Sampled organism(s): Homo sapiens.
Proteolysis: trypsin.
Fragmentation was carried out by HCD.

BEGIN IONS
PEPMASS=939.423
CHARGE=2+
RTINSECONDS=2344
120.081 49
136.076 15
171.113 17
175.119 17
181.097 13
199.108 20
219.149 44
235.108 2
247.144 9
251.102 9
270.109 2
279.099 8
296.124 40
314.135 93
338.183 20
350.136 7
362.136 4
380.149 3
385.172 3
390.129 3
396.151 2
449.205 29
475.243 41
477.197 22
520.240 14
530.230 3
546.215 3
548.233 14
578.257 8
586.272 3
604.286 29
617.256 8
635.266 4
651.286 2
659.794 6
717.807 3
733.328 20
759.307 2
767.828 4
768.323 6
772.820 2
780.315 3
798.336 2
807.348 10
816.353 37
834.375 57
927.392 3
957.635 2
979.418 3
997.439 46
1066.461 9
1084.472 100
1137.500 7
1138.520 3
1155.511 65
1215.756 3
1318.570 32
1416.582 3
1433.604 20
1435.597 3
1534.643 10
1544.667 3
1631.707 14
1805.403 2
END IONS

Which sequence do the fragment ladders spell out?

Neutral precursor mass: 1876.831 Da, from m/z 939.423 at charge 2+.

y ions read from the C-terminal end; the starting point is water plus a proton (19.018):
y1 175.119: +156.101 = R
y2 338.183: +163.064 = Y
y3 475.243: +137.060 = H
y4 604.286: +129.043 = E
y5 733.328: +129.042 = possibly E
y6 834.375: +101.047 = T
y7 997.439: +163.064 = Y
y8 1084.472: +87.033 = S
y9 1155.511: +71.039 = A
y10 1318.570: +163.059 = Y
y11 1433.604: +115.034 = D
y12 1534.643: +101.039 = T
y13 1631.707: +97.064 = P
Last y -> MH+ (whole peptide): 246.13 = tentatively F + V, order unknown

The steps fix [246.13 Da]PTDYASYT[129.042 Da]EHYR, where a mass stands for residues that they leave open.

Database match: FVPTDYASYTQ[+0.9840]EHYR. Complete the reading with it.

246.13 Da is FV, whose residues add up to 246.137.
129.042 Da is Q[+0.9840], whose residues add up to 129.043.
Total: 1876.827 Da calculated, 1876.831 Da from the precursor.

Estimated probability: 99%
Ion assignments: {"y8+": 1084.472, "internal PTD": 314.135, "y9+": 1155.511, "y6+": 834.375, "immonium F": 120.081, "y7+": 997.439, "a2+": 219.149, "y3+": 475.243, "internal PTD-H2O": 296.124, "y13++": 816.353, "y10+": 1318.570, "y4+": 604.286, "internal PTDY": 477.197, "internal PT": 199.108, "y11+": 1433.604, "y5+": 733.328, "y2+": 338.183, "internal PT-CO": 171.113, "y1+": 175.119, "immonium Y": 136.076, "y13+": 1631.707, "internal PTDYA": 548.233, "internal PT-H2O": 181.097, "y13-H2O++": 807.348, "y12+": 1534.643, "y8-H2O+": 1066.461, "internal SY": 251.102, "b2+": 247.144, "internal DY": 279.099, "y9++": 578.257, "internal DYA": 350.136, "y9-H2O+": 1137.500, "y10++": 659.794, "y12++ isotope": 768.323, "internal TDY-H2O": 362.136, "internal PTDYAS": 635.266, "y12++": 767.828, "y4-H2O+": 586.272, "y11-NH3+": 1416.582, "internal TDY": 380.149, "internal YA": 235.108, "y12-NH3++": 759.307, "internal Q[+0.9840]EH": 396.151}